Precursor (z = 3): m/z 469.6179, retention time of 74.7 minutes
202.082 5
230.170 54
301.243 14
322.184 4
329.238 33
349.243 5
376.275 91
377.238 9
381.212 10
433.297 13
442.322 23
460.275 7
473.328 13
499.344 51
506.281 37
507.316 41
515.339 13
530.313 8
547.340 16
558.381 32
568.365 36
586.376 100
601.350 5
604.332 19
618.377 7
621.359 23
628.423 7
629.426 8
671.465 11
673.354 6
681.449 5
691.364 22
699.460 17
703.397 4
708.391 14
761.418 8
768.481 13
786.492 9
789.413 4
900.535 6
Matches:
#1 [TMT6plex]-VLGSLSNMK[TMT6plex], very high
Modifications: a TMT 6/10/11-plex tag on the N-terminus and a TMT 6/10/11-plex tag on K9
Formula: C56[13C]8H113N13[15N]2O17S
Share of listed intensity explained: 77%
Backbone bonds with an ion: 8 of 8
Protein: Neprilysin-2 (Nep2, A0A0B4K692)
Interpreted peaks:
586.376 → b4
376.275 → y1
230.170 → whole tag
499.344 → b3
507.316 → y2
568.365 → b4-H2O
329.238 → b1
558.381 → a4
442.322 → b2
621.359 → y3
691.364 → y4-NH3
604.332 → y3-NH3
699.460 → b5
708.391 → y4
301.243 → a1
768.481 → b6-H2O
671.465 → a5
786.492 → b6
900.535 → b7
202.082 → internal-SN
681.449 → b5-H2O

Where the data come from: The analysed material came from Drosophila melanogaster. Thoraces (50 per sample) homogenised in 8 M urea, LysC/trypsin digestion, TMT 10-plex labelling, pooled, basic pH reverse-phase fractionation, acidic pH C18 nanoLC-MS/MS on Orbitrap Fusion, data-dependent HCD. Conditions of this sample: run type: fraction series; strain: w1118; material: thorax (skeletal muscle), male; mixed conditions: age 1 week and 8 weeks; fraction: 14. Proteins were digested with trypsin. These are HCD spectra acquired on Orbitrap Fusion.